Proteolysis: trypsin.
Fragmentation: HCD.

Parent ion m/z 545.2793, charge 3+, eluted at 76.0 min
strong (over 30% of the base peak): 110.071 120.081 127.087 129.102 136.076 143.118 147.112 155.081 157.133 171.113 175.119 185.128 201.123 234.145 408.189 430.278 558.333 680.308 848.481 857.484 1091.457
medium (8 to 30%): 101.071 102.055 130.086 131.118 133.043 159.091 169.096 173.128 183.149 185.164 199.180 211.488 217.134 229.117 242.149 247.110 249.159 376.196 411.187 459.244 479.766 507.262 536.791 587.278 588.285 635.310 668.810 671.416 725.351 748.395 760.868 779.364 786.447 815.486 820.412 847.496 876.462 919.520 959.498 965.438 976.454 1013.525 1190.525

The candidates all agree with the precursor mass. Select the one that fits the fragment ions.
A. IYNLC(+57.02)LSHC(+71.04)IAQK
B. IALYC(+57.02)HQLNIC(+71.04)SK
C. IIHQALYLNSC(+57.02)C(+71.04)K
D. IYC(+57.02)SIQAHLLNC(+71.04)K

Chosen: B (IALYC(+57.02)HQLNIC(+71.04)SK). Matched b and y ions stand at 4 for A, 13 for B, 2 for C and 2 for D.

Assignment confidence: 90%
Peak labels: {"101.071": "immonium Q", "110.071": "immonium H", "129.102": "y1-18", "130.086": "y1-17", "133.043": "immonium C(cam)", "136.076": "immonium Y", "147.112": "y1", "157.133": "a2", "185.128": "b2", "234.145": "y2", "408.189": "y3", "507.262": "y8^2", "587.278": "y9^2", "635.310": "y5", "668.810": "y10^2", "725.351": "y11^2", "748.395": "y6", "760.868": "y12^2", "876.462": "y7", "1013.525": "y8"}